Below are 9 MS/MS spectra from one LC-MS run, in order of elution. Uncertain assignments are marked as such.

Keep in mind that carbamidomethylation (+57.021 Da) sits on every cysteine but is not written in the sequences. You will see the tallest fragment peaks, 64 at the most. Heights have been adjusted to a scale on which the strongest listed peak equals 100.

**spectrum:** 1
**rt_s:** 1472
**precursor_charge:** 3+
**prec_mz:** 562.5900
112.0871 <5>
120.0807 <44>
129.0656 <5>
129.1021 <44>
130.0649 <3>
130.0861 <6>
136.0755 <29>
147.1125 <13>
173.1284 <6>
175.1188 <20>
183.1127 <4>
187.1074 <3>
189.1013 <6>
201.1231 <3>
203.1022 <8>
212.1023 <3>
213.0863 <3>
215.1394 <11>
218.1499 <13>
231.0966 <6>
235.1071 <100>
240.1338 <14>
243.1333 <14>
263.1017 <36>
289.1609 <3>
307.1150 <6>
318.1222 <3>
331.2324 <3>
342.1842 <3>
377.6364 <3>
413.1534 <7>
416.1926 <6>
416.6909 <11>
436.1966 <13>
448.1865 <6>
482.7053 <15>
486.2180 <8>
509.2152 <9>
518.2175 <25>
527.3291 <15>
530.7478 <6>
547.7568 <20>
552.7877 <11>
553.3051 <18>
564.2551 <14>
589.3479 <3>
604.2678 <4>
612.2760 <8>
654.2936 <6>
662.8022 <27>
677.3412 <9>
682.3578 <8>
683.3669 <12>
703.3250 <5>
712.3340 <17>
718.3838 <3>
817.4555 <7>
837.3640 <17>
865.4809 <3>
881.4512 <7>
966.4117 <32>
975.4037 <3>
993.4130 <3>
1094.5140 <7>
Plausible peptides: {"N(+0.98)FVTEKECLQTCR": "99%"}
Mods: deamidation on N1 | Matched intensity: 55% | Bonds covered: 10 of 12 | Observed mass: 1684.748 Da
Fragment assignments: 235.1071: a2+ | 120.0807: imm F | 263.1017: b2+ | 966.4117: y7+ | 662.8022: y10++ | 175.1188: y1+ | 547.7568: y8++ | 837.3640: y6+ | 712.3340: y11++ | 564.2551: y4+ | 436.1966: y3+ | 416.6909: b7-NH3++ | 677.3412: y5+ | 612.2760: y9++ | 203.1022: TE-CO internal | 1094.5140: y8+ | 654.2936: y10-NH3++ | 173.1284: VT-CO internal | 416.1926: b7-H2O++ | 231.0966: TE internal | 703.3250: b6-NH3+ | 112.0871: imm R-NH3 | 183.1127: VT-H2O internal | 318.1222: y2-NH3+ | 201.1231: VT internal | 213.0863: TE-H2O internal

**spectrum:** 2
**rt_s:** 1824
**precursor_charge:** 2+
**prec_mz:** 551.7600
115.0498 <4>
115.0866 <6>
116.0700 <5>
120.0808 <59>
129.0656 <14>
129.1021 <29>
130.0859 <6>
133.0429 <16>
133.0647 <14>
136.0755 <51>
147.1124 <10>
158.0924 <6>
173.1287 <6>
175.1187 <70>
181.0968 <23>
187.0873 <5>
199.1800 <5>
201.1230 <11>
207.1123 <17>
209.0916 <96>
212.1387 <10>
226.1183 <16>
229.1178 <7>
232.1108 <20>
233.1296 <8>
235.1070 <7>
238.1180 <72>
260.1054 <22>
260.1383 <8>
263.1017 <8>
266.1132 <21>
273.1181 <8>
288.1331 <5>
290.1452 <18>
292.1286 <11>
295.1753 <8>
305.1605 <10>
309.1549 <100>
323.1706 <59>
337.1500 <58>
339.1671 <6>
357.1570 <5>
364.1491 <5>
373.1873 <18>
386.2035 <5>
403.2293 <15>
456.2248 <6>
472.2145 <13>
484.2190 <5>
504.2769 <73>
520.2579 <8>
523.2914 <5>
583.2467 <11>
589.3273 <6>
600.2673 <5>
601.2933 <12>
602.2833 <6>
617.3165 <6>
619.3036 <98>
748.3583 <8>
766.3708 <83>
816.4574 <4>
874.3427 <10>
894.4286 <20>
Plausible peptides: {"(-17.03)-QPGAFDTLDR": "99%"}
Mods: cyclisation to pyroglutamate on the N-terminus | Matched intensity: 70% | Bonds covered: 8 of 9 | Observed mass: 1101.505 Da
Fragment assignments: 309.1549: a4+ | 619.3036: y5+ | 209.0916: b2+ | 766.3708: y6+ | 504.2769: y4+ | 238.1180: a3+ | 175.1187: y1+ | 120.0808: imm F | 337.1500: b4+ | 181.0968: a2+ | 266.1132: b3+ | 894.4286: y8+ | 373.1873: PGAF internal | 290.1452: y2+ | 226.1183: PGA internal | 403.2293: y3+ | 129.0656: GA internal | 601.2933: y5-H2O+ | 201.1230: LD-CO internal | 748.3583: y6-H2O+ | 263.1017: FD internal | 273.1181: y2-NH3+ | 229.1178: LD internal | 235.1070: FD-CO internal | 158.0924: y1-NH3+ | 602.2833: y5-NH3+ | 456.2248: a5+ | 364.1491: FDT internal | 386.2035: y3-NH3+ | 484.2190: b5+

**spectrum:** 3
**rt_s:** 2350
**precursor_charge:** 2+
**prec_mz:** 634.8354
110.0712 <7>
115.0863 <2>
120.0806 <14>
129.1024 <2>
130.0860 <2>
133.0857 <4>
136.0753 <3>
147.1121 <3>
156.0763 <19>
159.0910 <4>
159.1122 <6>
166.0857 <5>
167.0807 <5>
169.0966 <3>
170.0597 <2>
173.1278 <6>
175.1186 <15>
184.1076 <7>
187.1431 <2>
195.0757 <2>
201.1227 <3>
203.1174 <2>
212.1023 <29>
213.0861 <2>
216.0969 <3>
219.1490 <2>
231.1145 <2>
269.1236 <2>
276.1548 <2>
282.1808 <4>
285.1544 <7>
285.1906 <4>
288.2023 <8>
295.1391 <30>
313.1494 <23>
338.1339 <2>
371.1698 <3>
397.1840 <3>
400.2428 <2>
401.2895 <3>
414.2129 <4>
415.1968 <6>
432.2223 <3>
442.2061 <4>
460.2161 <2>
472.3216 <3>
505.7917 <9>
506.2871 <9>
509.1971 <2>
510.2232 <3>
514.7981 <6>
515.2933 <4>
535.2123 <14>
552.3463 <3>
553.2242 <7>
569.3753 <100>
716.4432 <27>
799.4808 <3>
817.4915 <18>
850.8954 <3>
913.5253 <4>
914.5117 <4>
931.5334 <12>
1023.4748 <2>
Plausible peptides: {"(-17.03)-QEPNTFPAILR": "99%"}
Mods: cyclisation to pyroglutamate on the N-terminus | Matched intensity: 74% | Bonds covered: 9 of 10 | Observed mass: 1267.656 Da
Fragment assignments: 569.3753: y5+ | 295.1391: PNT-H2O internal | 212.1023: PN internal | 716.4432: y6+ | 313.1494: PNT internal | 817.4915: y7+ | 175.1186: y1+ | 535.2123: b5-H2O+ | 120.0806: imm F | 931.5334: y8+ | 505.7917: y9-H2O++ | 506.2871: y9-NH3++ | 288.2023: y2+ | 553.2242: b5+ | 184.1076: PN-CO internal | 514.7981: y9++ | 914.5117: y8-NH3+ | 913.5253: y8-H2O+ | 282.1808: PAI internal | 285.1906: y5++ | 169.0966: PA internal | 552.3463: y5-NH3+ | 472.3216: y4+ | 216.0969: NT internal | 401.2895: y3+ | 799.4808: y7-H2O+ | 213.0861: a2+ | 460.2161: PNTF internal | 400.2428: y7-H2O++ | 338.1339: b3+

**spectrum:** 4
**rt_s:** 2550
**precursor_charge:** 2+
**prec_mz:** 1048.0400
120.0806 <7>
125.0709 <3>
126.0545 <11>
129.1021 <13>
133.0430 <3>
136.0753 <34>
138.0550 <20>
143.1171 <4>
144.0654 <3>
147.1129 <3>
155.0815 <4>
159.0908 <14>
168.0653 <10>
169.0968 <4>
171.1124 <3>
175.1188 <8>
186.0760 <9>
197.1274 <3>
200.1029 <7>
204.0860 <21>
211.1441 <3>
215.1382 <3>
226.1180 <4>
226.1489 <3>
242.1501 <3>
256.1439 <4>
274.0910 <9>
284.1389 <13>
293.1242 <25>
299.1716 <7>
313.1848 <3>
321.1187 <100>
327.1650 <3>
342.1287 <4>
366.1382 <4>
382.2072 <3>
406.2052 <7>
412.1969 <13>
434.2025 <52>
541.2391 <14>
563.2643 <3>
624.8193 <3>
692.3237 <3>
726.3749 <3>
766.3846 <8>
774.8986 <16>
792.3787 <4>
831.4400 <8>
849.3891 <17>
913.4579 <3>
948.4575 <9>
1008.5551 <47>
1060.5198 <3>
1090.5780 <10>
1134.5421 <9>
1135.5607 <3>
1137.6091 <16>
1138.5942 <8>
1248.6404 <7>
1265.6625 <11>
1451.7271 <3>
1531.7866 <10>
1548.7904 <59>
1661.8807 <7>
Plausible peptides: {"(+43.01)-GGYILPWQEPALNTHLSR": "90%"}
Mods: carbamylation on the N-terminus | Matched intensity: 67% | Bonds covered: 8 of 17 | Observed mass: 2094.065 Da
Fragment assignments: 321.1187: b3+ | 1548.7904: y13+ | 434.2025: b4+ | 1008.5551: y9+ | 136.0753: imm Y | 293.1242: a3+ | 1137.6091: y10+ | 774.8986: y13++ | 159.0908: imm W | 541.2391: PWQE internal | 412.1969: PWQ internal | 284.1389: PW internal | 1265.6625: y11+ | 766.3846: y13-NH3++ | 831.4400: y14++ | 175.1188: y1+ | 1661.8807: y14+ | 1248.6404: y11-NH3+ | 406.2052: a4+ | 299.1716: ALN internal | 256.1439: PW-CO internal | 169.0968: PA internal | 1451.7271: y12+ | 211.1441: LP internal | 624.8193: y11-NH3++ | 726.3749: y12++

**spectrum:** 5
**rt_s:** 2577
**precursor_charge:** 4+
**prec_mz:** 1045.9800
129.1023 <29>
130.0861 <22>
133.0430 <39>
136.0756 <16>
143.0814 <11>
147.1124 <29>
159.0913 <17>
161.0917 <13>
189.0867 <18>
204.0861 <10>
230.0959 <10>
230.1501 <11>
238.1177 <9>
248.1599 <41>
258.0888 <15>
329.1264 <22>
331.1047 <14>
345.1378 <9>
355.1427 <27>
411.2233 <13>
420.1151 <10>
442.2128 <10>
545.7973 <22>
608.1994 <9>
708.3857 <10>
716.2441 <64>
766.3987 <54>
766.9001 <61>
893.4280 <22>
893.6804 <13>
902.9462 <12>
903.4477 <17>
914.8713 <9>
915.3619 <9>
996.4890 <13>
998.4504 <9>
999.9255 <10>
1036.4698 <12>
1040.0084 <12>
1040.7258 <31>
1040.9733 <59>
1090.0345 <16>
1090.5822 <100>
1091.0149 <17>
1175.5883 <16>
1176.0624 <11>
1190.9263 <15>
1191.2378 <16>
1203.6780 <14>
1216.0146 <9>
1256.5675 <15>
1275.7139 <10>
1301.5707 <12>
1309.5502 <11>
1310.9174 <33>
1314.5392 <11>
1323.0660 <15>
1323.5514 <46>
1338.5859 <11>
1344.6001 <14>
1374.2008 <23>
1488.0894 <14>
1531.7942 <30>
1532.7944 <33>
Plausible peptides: {"(+43.01)-STCSGDSGGPLVCNGVLQGITSWGSEPCALPERPSLYTK": "60%"}
Observed mass: 4179.891 Da
Fragment assignments: 1090.5822: y9+ | 766.9001: y13++ isotope | 766.3987: y13++ | 248.1599: y2+ | 133.0430: imm C(cam) | 1532.7944: y13+ isotope | 1531.7942: y13+ | 147.1124: y1+ | 129.1023: y1-H2O+ | 545.7973: y9++ | 130.0861: y1-NH3+ | 329.1264: PCA internal | 159.0913: imm W | 903.4477: y16++ isotope | 136.0756: imm Y | 1090.0345: y19++ | 1203.6780: y10+ | 411.2233: y3+ | 902.9462: y16++ | 230.1501: y2-H2O+ | 420.1151: CSGD internal | 442.2128: PCAL internal | 708.3857: y6+

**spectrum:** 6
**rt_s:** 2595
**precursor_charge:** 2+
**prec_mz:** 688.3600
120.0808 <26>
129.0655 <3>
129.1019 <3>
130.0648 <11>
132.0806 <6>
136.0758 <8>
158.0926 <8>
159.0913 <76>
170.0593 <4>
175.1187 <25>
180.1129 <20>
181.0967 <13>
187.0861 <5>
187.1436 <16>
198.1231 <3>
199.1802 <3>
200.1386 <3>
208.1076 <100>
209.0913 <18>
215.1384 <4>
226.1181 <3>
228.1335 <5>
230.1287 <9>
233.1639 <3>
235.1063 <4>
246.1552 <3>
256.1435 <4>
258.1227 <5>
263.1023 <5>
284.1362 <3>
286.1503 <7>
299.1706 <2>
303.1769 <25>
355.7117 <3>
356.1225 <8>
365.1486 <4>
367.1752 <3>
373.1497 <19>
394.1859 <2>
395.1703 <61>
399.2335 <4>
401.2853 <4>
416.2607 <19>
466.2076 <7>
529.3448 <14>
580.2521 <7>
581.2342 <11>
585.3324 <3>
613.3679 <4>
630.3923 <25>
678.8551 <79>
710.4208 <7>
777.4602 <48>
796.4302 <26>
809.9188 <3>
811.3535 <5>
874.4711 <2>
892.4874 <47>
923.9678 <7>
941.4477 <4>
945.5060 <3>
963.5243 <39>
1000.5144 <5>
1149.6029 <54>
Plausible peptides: {"QPWADFTLLGAR picked at isotope +1": "90%"}
Mods: none | Matched intensity: 83% | Bonds covered: 10 of 11 | Observed mass: 1374.705 Da (M+1 peak)
Fragment assignments: 208.1076: b2-H2O+ | 678.8551: prec-H2O++ | 159.0913: imm W | 395.1703: b3-NH3+ | 1149.6029: y10+ | 777.4602: y7+ | 892.4874: y8+ | 963.5243: y9+ | 120.0808: imm F | 630.3923: y6+ | 175.1187: y1+ | 303.1769: y3+ | 373.1497: WAD internal | 416.2607: y4+ | 209.0913: b2-NH3+ | 187.1436: TL-CO internal | 529.3448: y5+ | 581.2342: b5-NH3+ | 230.1287: WA-CO internal | 158.0926: y1-NH3+ | 580.2521: b5-H2O+ | 286.1503: y3-NH3+ | 466.2076: b4-NH3+ | 258.1227: WA internal | 263.1023: DF internal | 215.1384: TL internal | 399.2335: y4-NH3+ | 941.4477: b8-H2O+ | 256.1435: PW-CO internal | 235.1063: DF-CO internal | 613.3679: y6-NH3+ | 129.0655: GA internal | 246.1552: y2+ | 284.1362: PW internal | 945.5060: y9-H2O+ | 198.1231: a2+ | 226.1181: b2+ | 874.4711: y8-H2O+ | 394.1859: b3-H2O+

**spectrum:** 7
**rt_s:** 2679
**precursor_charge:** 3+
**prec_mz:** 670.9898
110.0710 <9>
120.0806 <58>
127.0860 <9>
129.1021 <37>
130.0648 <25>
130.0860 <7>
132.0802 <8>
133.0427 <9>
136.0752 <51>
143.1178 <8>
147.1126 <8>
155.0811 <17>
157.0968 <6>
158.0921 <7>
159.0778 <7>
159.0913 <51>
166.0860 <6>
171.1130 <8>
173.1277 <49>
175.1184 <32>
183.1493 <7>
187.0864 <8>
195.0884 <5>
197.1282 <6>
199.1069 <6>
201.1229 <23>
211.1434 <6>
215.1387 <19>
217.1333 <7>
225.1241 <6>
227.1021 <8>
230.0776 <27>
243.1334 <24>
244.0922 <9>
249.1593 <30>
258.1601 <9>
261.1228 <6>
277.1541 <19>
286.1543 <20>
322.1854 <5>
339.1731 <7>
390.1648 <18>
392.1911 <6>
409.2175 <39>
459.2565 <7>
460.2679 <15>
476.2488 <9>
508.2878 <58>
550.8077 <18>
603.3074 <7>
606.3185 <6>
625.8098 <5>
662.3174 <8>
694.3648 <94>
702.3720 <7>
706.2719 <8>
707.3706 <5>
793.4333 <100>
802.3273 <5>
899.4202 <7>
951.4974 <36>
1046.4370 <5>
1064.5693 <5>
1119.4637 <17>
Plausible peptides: {"NN(+0.98)SPYEIENGVVWVSFR": "50%", "N(+0.98)NSPYEIENGVVWVSFR": "50%"}
The fragments leave the site open.
Observed mass: 2009.948 Da
Fragment assignments for the leading candidate: 793.4333: y6+ | 694.3648: y5+ | 508.2878: y4+ | 120.0806: imm F | 136.0752: imm Y | 159.0913: imm W | 409.2175: y3+ | 129.1021: GV-CO internal | 175.1184: y1+ | 230.0776: b2+ | 243.1334: EI internal | 286.1543: VW internal | 215.1387: EI-CO internal | 390.1648: PYE internal | 1119.4637: b10+ | 258.1601: VW-CO internal | 244.0922: EN internal | 706.2719: b6+ | 158.0921: y1-NH3+ | 339.1731: y5-NH3++ | 392.1911: y3-NH3+ | 157.0968: GV internal | 261.1228: PY internal | 225.1241: EI-H2O internal | 322.1854: y2+ | 802.3273: b7-NH3+

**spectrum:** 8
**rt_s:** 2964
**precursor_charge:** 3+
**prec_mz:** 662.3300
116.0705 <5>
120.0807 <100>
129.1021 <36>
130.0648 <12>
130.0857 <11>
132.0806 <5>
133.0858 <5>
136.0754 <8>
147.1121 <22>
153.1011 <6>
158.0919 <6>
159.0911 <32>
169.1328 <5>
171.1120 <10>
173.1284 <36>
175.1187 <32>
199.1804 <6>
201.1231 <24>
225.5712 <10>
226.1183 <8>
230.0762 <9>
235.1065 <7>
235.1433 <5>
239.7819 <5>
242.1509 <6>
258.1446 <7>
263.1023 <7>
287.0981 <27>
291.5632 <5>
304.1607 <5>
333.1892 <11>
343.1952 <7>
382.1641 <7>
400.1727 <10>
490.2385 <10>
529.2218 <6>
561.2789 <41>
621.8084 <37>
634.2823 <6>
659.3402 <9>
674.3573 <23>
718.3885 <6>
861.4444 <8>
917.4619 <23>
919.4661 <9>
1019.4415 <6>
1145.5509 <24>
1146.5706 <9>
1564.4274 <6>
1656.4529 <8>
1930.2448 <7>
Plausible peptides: {"DNGLLQTPPMGWLAWER picked at isotope +1": "90%"}
Mods: none | Matched intensity: 37% | Bonds covered: 10 of 16 | Observed mass: 1983.968 Da (M+1 peak)
Fragment assignments: 561.2789: y4+ | 621.8084: y10++ | 175.1187: y1+ | 159.0911: imm W | 287.0981: b3+ | 1145.5509: y9+ | 917.4619: y7+ | 674.3573: y5+ | 490.2385: y3+ | 230.0762: b2+ | 343.1952: LQT internal | 158.0919: y1-NH3+ | 304.1607: y2+

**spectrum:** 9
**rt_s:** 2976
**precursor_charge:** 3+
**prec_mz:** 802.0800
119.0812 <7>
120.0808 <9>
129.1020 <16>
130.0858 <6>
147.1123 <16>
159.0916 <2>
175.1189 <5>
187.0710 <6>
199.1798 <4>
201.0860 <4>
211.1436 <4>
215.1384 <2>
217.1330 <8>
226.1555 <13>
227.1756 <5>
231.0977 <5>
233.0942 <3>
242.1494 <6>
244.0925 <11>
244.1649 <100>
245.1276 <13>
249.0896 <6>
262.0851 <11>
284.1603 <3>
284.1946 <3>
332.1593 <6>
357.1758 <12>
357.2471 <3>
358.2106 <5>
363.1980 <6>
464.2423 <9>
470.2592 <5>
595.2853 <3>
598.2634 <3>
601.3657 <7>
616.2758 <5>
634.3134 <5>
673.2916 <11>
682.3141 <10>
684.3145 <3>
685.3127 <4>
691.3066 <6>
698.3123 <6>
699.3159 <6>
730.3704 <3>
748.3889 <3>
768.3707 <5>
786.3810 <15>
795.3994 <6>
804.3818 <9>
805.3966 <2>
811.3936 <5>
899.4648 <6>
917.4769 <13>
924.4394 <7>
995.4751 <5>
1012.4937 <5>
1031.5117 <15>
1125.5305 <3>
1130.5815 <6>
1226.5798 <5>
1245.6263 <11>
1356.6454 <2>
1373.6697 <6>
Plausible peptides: {"TCTGTLGIILQDVNDNSPFIPK picked at isotope +1": "90%"}
Mods: only the fixed ones | Matched intensity: 70% | Bonds covered: 11 of 21 | Observed mass: 2403.218 Da (M+1 peak)
Fragment assignments: 244.1649: y2+ | 147.1123: y1+ | 129.1020: y1-H2O+ | 1031.5117: y9+ | 786.3810: b8-H2O+ | 226.1555: y2-H2O+ | 245.1276: PF internal | 917.4769: b9+ | 357.1758: LQD internal | 673.2916: b7-H2O+ | 262.0851: b2+ | 244.0925: QD internal | 804.3818: b8+ | 120.0808: imm F | 217.1330: PF-CO internal | 601.3657: y5+ | 130.0858: y1-NH3+ | 242.1494: LQ internal | 332.1593: SPF internal | 899.4648: b9-H2O+ | 1373.6697: y12+ | 1130.5815: y10+ | 691.3066: b7+ | 470.2592: ILQD internal | 227.1756: II internal | 616.2758: b6-H2O+ | 358.2106: PFI internal | 211.1436: IP internal | 199.1798: II-CO internal | 357.2471: y3+ | 284.1946: LGI internal | 1356.6454: y12-NH3+ | 215.1384: TL internal

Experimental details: Derived from Homo sapiens. Sample conditions: material: urine; clinical group: healthy; extract: protein fraction (ultrafiltration retentate, digested); fraction: fraction 3-5; method: LC-MS/MS, Q Exactive. MS2 fragmentation method: HCD.